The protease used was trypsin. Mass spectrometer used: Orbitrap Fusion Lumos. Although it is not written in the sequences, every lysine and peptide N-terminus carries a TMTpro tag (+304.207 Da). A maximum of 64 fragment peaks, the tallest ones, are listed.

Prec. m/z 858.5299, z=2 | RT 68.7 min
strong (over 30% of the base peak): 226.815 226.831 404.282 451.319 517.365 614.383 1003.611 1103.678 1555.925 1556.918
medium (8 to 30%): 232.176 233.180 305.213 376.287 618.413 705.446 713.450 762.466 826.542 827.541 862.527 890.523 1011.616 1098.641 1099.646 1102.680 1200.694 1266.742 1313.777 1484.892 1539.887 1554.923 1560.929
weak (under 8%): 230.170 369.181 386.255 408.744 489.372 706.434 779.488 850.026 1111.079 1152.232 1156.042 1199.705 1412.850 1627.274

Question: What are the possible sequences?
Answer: VITSGQLVYK - confident

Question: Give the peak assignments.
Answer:
305.213 → tag ion
376.287 → a1
404.282 → b1
451.319 → y1
489.372 → a2
517.365 → b2
614.383 → y2
618.413 → b3
705.446 → b4
713.450 → y3
762.466 → b5
826.542 → y4
850.026 → precursor-NH3++
862.527 → a6
890.523 → b6
1003.611 → b7
1011.616 → y6
1098.641 → y7
1099.646 → y7 isotope
1102.680 → b8
1199.705 → y8

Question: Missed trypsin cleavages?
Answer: There are none.

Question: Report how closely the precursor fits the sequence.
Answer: Theory gives m/z 858.5312; the error is then -1.5 ppm.